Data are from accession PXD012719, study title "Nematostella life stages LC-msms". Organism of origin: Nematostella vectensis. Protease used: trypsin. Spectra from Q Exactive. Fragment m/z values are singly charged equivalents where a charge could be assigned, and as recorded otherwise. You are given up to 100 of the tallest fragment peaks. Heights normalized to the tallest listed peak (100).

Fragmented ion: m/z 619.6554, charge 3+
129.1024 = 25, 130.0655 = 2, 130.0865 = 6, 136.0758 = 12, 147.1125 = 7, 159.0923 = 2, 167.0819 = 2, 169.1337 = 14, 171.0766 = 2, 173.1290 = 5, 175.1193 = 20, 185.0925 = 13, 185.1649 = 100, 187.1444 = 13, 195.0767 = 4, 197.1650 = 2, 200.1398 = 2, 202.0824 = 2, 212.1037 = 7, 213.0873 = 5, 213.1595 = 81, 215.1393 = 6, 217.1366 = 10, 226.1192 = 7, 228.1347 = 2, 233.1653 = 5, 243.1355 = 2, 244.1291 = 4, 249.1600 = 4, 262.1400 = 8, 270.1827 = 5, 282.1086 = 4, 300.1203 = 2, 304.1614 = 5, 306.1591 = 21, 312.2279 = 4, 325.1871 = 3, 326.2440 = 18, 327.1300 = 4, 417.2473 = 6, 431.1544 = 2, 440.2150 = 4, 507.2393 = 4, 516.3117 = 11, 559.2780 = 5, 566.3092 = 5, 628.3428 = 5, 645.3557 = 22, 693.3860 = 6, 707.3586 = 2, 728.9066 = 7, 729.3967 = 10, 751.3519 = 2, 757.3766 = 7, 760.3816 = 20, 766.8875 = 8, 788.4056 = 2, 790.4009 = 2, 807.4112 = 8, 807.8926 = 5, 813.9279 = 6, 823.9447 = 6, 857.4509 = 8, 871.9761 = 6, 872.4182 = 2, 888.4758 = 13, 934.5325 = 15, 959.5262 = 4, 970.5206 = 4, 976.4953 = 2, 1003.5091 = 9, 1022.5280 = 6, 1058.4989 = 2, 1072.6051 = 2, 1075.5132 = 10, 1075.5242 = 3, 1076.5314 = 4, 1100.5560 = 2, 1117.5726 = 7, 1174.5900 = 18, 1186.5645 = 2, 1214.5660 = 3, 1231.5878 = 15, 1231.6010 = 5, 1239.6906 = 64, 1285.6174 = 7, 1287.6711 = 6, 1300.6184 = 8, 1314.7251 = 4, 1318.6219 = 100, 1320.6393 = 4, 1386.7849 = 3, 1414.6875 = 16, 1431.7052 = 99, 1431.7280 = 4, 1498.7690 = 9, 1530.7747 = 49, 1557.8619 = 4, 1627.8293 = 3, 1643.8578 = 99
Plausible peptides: {"DPSTAALELDKAGVQVDK": 0.90}
Modifications: none
Chemical formula: C79H133N21O30
Calculated monoisotopic mass: 1855.9527 Da
Precursor error: -4.5 ppm
Matched intensity: 11%
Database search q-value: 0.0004
Source protein: thioredoxin-disulfide reductase (NADPH) (NEMVEDRAFT_v1g88954, A7RPR5)
Location: 280-297
Protein's organism: Nematostella vectensis
Assignments:
* 129.1024 = y(1)-18
* 130.0865 = y(1)-17
* 147.1125 = y(1)
* 185.0925 = a(2)
* 195.0767 = b(2)-18
* 213.0873 = b(2)
* 244.1291 = y(2)-18
* 262.1400 = y(2)
* 282.1086 = b(3)-18
* 300.1203 = b(3)
* 645.3557 = y(6)
* 693.3860 = y(13)(2+)
* 728.9066 = y(14)(2+)
* 813.9279 = y(16)-18(2+)
* 959.5262 = y(9)
* 1072.6051 = y(10)
* 1314.7251 = y(12)
* 1557.8619 = y(15)
* 1627.8293 = y(16)-17